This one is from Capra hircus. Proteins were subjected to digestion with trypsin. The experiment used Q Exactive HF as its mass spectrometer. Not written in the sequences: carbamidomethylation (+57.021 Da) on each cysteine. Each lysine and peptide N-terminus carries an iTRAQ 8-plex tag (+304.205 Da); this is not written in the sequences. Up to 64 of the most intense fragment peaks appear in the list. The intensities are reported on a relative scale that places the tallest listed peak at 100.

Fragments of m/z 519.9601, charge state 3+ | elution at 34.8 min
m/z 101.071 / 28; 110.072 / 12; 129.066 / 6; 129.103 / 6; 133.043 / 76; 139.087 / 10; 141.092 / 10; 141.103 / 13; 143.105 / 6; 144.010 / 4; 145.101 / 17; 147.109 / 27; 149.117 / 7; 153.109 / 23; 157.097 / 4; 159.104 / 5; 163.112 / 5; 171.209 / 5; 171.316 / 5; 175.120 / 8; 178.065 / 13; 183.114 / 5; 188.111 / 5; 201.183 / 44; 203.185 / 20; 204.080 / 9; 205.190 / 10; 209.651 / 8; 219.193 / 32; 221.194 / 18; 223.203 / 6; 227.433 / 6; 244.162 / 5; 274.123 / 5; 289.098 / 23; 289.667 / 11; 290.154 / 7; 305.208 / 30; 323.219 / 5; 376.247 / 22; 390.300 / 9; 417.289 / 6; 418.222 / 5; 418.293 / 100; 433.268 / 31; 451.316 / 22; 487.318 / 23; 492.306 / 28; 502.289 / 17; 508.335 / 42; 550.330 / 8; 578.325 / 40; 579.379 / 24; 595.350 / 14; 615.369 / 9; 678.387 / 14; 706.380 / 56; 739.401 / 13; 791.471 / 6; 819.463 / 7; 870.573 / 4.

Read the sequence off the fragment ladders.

Given a precursor m/z of 519.9601 and a charge of 3+, the neutral mass equals 1556.858 Da.

y ions, from the C-terminus, starting at water plus a proton (19.018):
y1 451.316: +432.298 = K(+304.21)
y2 508.335: +57.019 = G
y4 739.401: +231.066 = tentatively A + C(+57.02), order unknown
The whole peptide (MH+) lies 818.46 above the last y ion, matching an unassigned stretch

Reading the b ions from the N-terminus, with a proton (1.007) as the start:
b1 418.293: +417.286 = L/I with the terminal +304.21
b2 578.325: +160.032 = C(+57.02)
b3 706.380: +128.055 = Q
b4 819.463: +113.083 = L/I

From these steps alone: LCQL<gap 231.066>GK. Leu and Ile weigh the same, so both are written L.

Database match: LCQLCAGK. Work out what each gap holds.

231.066 Da is C[Carbamidomethyl]A, whose residues add up to 231.068.
The whole peptide comes to 1556.863 Da, against 1556.858 measured.

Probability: 0.99
Annotated peaks: 101.071 immonium Q, 133.043 immonium C(cam), 305.208 tag ion, 390.300 a1, 418.293 b1, 451.316 y1, 508.335 y2, 550.330 a2, 578.325 b2, 678.387 a3, 706.380 b3, 739.401 y4, 791.471 a4, 819.463 b4